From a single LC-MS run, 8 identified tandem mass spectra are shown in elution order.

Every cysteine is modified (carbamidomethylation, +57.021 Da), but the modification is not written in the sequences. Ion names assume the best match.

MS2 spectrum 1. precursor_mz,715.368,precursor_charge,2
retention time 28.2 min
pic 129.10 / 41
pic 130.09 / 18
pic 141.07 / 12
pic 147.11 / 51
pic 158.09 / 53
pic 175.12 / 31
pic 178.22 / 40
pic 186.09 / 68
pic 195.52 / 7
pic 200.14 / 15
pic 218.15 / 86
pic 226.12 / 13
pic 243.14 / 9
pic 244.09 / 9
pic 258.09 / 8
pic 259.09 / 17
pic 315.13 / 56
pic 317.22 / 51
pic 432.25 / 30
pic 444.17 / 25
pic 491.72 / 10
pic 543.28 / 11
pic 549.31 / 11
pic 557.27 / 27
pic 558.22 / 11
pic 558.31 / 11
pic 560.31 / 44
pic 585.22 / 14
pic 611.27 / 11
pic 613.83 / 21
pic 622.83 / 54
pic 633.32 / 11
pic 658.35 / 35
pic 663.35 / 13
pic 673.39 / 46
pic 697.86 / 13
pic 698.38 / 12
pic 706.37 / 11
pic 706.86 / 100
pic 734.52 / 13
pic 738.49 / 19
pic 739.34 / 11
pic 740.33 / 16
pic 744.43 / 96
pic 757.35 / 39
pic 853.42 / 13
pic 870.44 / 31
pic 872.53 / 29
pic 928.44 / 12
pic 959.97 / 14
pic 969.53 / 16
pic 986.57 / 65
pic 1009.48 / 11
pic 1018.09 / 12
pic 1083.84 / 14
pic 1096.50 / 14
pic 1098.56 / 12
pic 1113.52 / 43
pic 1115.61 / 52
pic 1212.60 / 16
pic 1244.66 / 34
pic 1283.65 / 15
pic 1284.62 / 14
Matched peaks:
* 147.11 = y1
* 218.15 = y2
* 317.22 = y3
* 432.25 = y4
* 560.31 = y5
* 673.39 = y6
* 744.43 = y7
* 872.53 = y8
* 986.57 = y9
* 1115.61 = y10
* 558.31 = y10^2
* 1244.66 = y11
* 622.83 = y11^2
* 658.35 = y12^2
* 186.09 = b2
* 315.13 = b3
* 444.17 = b4
* 558.22 = b5
* 757.35 = b7
* 870.44 = b8
* 1113.52 = b10
* 557.27 = b10^2
* 1212.60 = b11
* 1283.65 = b12
* 129.10 = y1-H2O
* 130.09 = y1-NH3
* 200.14 = y2-H2O
* 543.28 = y5-NH3
* 549.31 = y10-H2O^2
* 613.83 = y11-H2O^2
* 739.34 = b7-H2O
* 740.33 = b7-NH3
* 853.42 = b8-NH3
* 1096.50 = b10-NH3
* 633.32 = b12-H2O^2
* 158.09 = a2
* 706.37 = parent-H2O^2
* 706.86 = parent-NH3^2
* 243.14 = internal NK
* 244.09 = internal EN
* 259.09 = internal EE
Best match: NAEENKAIQDVAK
Match confidence: 0.99
PTMs: none; Molecular formula: C59H100N18O23; Share of listed intensity explained: 81%; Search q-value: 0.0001; Measured neutral mass: 1428.721 Da; Order not fixed by the main ion series: none

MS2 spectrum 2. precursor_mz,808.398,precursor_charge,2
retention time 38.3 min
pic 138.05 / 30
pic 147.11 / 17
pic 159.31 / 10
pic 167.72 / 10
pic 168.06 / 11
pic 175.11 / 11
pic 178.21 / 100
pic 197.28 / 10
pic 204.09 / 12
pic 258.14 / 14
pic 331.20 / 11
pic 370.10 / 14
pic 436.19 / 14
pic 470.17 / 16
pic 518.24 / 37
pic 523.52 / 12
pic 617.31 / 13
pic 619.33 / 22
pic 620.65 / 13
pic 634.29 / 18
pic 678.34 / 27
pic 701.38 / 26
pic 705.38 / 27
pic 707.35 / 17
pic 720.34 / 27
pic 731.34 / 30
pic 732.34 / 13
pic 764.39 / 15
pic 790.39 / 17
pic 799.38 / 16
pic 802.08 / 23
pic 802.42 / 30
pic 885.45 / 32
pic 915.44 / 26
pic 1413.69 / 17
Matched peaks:
* 147.11 = y1
* 436.19 = y3
* 634.29 = y5
* 731.34 = y6
* 915.44 = y8
* 1413.69 = y12
* 707.35 = y12^2
* 701.38 = b6
* 885.45 = b8
* 258.14 = y2-H2O
* 175.11 = a2
* 799.38 = parent-H2O^2
Best match: TTGVWRPSPPTCEK
Match confidence: 0.90
PTMs: only the fixed ones; Molecular formula: C70H110N20O22S; Share of listed intensity explained: 32%; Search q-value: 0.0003; Measured neutral mass: 1614.781 Da; Order not fixed by the main ion series: G3-R6, P7-S8, P10-T11, C12-E13

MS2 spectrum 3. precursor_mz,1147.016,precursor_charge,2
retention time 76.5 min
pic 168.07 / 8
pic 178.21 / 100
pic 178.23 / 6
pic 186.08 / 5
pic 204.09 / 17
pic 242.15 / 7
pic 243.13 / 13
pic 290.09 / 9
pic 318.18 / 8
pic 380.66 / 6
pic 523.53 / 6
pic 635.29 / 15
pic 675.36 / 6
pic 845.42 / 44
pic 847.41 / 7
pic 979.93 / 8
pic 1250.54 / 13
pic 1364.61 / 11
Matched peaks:
* 318.18 = y3
* 635.29 = y6
* 845.42 = y8
* 1250.54 = y12
* 1364.61 = y13
* 243.13 = b2
Best match: LELQGCEVNGCSTPLGMENGK
Match confidence: 0.90
PTMs: only the fixed ones; Molecular formula: C92H153N27O35S3; Share of listed intensity explained: 36%; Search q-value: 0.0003; Measured neutral mass: 2292.017 Da; Order not fixed by the main ion series: L1-E2, L3-V8, G10-T13, P14-L15, G16-E18, N19-K21

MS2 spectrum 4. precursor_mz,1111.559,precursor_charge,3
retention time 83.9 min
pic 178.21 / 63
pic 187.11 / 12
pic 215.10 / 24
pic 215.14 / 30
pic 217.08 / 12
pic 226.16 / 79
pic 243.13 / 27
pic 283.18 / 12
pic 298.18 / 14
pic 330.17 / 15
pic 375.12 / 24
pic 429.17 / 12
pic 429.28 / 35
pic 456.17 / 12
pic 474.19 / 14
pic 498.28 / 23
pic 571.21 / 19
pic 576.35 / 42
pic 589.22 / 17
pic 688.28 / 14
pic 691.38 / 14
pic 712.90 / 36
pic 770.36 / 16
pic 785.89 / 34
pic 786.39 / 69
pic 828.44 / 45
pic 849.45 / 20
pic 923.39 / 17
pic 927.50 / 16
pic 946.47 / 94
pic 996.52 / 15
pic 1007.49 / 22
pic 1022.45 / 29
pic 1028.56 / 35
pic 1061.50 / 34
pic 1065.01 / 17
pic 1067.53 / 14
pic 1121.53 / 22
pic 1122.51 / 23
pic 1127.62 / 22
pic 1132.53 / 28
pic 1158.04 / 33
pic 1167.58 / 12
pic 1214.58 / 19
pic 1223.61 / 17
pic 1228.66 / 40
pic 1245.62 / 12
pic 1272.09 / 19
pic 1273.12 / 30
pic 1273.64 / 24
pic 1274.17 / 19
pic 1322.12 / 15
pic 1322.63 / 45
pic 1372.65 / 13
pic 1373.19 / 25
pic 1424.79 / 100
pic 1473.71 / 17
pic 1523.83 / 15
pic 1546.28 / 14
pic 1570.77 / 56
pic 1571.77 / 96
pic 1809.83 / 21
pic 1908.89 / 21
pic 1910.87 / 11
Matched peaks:
* 429.28 = y4
* 576.35 = y5
* 691.38 = y6
* 828.44 = y7
* 927.50 = y8
* 1028.56 = y9
* 1127.62 = y10
* 1228.66 = y11
* 1424.79 = y13
* 712.90 = y13^2
* 1223.61 = y23^2
* 243.13 = b2
* 330.17 = b3
* 1809.83 = b17
* 1908.89 = b18
* 770.36 = b7-H2O
* 215.14 = a2
* 283.18 = internal PGK
* 298.18 = internal PVT
Best match: LESEETVVLEAHDANGDVPVTVTVHDFPGKK
Match confidence: 0.90
PTMs: none; Molecular formula: C146H230N38O51; Share of listed intensity explained: 31%; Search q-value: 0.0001; Measured neutral mass: 3331.655 Da; Order not fixed by the main ion series: L1-E2, E4-V8, L9-D17, P19-V20, P28-K31

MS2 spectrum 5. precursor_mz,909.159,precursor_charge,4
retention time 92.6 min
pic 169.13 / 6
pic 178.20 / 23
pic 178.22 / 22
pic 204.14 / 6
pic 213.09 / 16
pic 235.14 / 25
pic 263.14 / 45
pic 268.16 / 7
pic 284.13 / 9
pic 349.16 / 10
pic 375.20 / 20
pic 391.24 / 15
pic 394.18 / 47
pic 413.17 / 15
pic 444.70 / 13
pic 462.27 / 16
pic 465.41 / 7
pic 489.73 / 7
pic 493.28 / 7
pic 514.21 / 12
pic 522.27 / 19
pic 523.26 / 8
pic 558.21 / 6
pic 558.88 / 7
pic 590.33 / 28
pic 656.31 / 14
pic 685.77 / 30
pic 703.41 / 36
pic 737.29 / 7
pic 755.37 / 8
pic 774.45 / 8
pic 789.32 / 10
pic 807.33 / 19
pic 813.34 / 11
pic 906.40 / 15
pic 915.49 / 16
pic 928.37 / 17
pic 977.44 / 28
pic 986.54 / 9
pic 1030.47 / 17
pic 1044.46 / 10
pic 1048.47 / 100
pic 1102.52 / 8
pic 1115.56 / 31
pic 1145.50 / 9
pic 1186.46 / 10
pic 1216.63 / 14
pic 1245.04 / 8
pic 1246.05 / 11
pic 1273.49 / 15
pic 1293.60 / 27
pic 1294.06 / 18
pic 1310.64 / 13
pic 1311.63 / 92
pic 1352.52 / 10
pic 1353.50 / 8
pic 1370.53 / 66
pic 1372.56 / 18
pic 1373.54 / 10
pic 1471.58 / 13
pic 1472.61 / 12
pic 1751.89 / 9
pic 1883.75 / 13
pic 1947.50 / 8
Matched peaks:
* 204.14 = y2
* 375.20 = y4
* 522.27 = y5
* 813.34 = y7
* 928.37 = y8
* 1186.46 = y10
* 1273.49 = y11
* 1370.53 = y12
* 685.77 = y12^2
* 1471.58 = y13
* 1883.75 = y17
* 1245.04 = y23^2
* 1293.60 = y24^2
* 807.33 = b8
* 906.40 = b9
* 977.44 = b10
* 1048.47 = b11
* 755.37 = b16^2
* 1352.52 = y12-H2O
* 1353.50 = y12-NH3
* 789.32 = b8-H2O
* 444.70 = b9-H2O^2
* 1030.47 = b11-H2O
* 213.09 = internal PD
* 284.13 = internal PDA
* 391.24 = internal PPPV
* 413.17 = internal PDAE
* 462.27 = internal PPPVA
* 493.28 = internal PPVAQ
* 514.21 = internal PDAET
* 558.21 = internal PSEED
* 590.33 = internal PPPVAQ
Best match: KCSGTEGSVAAPPPVAQLPDAETPSEEDCMFGNGK
Match confidence: 0.90
PTMs: only the fixed ones; Molecular formula: C151H237N41O57S3; Share of listed intensity explained: 52%; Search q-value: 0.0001; Protein match: Plasminogen (PLG, P12545); Measured neutral mass: 3632.607 Da; Order not fixed by the main ion series: K1-S8, P13-A16, Q17-L18, P19-E22, C29-M30, G32-N33, G34-K35

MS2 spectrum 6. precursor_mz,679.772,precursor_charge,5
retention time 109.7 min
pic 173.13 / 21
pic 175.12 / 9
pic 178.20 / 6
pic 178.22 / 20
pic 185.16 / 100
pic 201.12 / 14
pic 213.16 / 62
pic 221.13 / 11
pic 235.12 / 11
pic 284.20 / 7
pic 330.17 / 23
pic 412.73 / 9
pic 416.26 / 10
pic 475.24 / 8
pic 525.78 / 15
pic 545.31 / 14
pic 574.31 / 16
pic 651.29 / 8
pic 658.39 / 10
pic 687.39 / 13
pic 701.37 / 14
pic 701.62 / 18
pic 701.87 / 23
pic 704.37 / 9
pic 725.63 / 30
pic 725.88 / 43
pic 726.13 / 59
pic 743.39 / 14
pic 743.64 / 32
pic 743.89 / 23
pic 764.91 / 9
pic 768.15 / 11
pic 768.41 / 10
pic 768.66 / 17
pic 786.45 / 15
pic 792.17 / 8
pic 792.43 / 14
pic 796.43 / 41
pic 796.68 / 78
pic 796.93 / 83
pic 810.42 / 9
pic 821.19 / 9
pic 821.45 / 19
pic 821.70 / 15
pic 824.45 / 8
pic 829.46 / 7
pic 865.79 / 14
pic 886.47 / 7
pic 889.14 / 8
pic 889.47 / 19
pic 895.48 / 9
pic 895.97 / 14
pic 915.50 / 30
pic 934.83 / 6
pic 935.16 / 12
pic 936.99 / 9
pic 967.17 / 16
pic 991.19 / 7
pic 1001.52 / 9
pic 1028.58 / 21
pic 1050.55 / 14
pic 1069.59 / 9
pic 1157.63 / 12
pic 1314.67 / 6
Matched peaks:
* 175.12 = y1
* 475.24 = y3
* 574.31 = y4
* 687.39 = y5
* 824.45 = y6
* 412.73 = y6^2
* 1050.55 = y8
* 525.78 = y8^2
* 1314.67 = y10
* 764.91 = y12^2
* 886.47 = y14^2
* 936.99 = y15^2
* 889.14 = y22^3
* 934.83 = y23^3
* 967.17 = y24^3
* 213.16 = b2
* 185.16 = a2
* 284.20 = internal LVA
* 889.47 = y22^3 isotope
* 935.16 = y23^3 isotope
Best match: IVLVAPHAGYIFIQTDKTIYTPEHLVHYR
Match confidence: 0.99
PTMs: none; Molecular formula: C161H244N40O41; Share of listed intensity explained: 29%; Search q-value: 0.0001; Protein match: Complement C3 (LOC714514, A0A5F7ZKP5); Measured neutral mass: 3393.824 Da; Order not fixed by the main ion series: I1-V2, L3-A5, A8-Q14, D16-K17, T18-I19, Y20-T21, P22-E23, H27-Y28

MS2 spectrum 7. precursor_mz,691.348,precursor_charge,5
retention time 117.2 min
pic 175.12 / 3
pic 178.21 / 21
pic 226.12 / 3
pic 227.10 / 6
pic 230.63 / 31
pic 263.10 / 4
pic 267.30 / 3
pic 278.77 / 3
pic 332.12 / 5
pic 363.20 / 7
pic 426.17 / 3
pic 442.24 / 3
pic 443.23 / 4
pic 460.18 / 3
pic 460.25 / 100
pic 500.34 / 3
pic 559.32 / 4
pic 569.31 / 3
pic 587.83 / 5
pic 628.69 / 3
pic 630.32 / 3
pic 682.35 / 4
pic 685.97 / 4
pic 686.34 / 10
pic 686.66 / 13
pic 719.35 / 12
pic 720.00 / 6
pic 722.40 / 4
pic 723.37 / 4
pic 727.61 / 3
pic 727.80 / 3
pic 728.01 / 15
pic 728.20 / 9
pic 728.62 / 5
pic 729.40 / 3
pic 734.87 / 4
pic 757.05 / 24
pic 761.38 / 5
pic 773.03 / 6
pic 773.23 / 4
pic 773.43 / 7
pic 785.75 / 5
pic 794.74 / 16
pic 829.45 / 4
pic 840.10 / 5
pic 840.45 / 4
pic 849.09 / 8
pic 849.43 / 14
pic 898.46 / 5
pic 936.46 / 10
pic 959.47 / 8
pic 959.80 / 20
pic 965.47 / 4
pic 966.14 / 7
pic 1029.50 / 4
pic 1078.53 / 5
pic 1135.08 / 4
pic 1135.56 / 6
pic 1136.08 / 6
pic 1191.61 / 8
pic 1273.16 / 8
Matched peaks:
* 175.12 = y1
* 363.20 = y3
* 460.25 = y4
* 230.63 = y4^2
* 559.32 = y5
* 761.38 = y7
* 959.47 = y17^2
* 773.43 = b7
* 936.46 = b8
* 630.32 = b11^2
* 686.34 = b18^3
* 1078.53 = b19^2
* 719.35 = b19^3
* 1135.08 = b20^2
* 757.05 = b20^3
* 1191.61 = b21^2
* 794.74 = b21^3
* 1273.16 = b22^2
* 849.09 = b22^3
* 965.47 = b25^3
* 442.24 = y4-H2O
* 443.23 = y4-NH3
* 263.10 = internal FD
* 426.17 = internal YFD
* 849.43 = b22^3 isotope
Best match: LTSLSDRYVSHFETEGPHVLLYFDSVPTSR
Match confidence: 0.90
PTMs: none; Molecular formula: C156H234N40O49; Share of listed intensity explained: 59%; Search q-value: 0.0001; Measured neutral mass: 3451.704 Da; Order not fixed by the main ion series: L1-R7, V9-H11, F12-E13, T14-H18, D24-S25, T28-S29

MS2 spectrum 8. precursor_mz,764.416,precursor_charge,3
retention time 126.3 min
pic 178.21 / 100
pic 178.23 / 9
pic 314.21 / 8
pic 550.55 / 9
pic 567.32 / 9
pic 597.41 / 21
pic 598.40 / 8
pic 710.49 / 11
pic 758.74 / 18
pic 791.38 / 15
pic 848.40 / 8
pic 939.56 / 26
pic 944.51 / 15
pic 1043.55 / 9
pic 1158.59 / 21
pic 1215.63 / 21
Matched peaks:
* 597.41 = y5
* 710.49 = y6
* 939.56 = y8
* 567.32 = y10^2
* 944.51 = b8
* 1043.55 = b9
* 1158.59 = b10
* 1215.63 = b11
* 791.38 = b14^2
* 758.74 = parent-NH3^3
Best match: ALMRDFPLVDGHNDLPLVLR
Match confidence: 0.90
PTMs: none; Molecular formula: C103H167N29O28S; Share of listed intensity explained: 54%; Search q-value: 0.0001; Protein match: Dipeptidase (EGK_12917, A0A8J8XBJ6); Measured neutral mass: 2290.226 Da; Order not fixed by the main ion series: A1-L8, N13-D14, P16-R20

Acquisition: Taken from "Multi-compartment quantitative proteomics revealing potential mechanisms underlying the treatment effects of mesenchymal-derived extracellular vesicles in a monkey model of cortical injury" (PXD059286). The sample material stems from Macaca mulatta. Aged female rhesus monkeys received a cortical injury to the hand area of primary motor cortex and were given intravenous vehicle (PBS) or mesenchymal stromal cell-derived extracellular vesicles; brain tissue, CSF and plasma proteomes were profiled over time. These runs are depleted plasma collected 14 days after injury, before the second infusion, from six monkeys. The sample: material: depleted plasma; health: cortical injury of primary motor cortex; time: 14 days after injury (before second infusion). The protease used was trypsin. The fragmentation method was HCD, and the measurements were made on Orbitrap Fusion Lumos.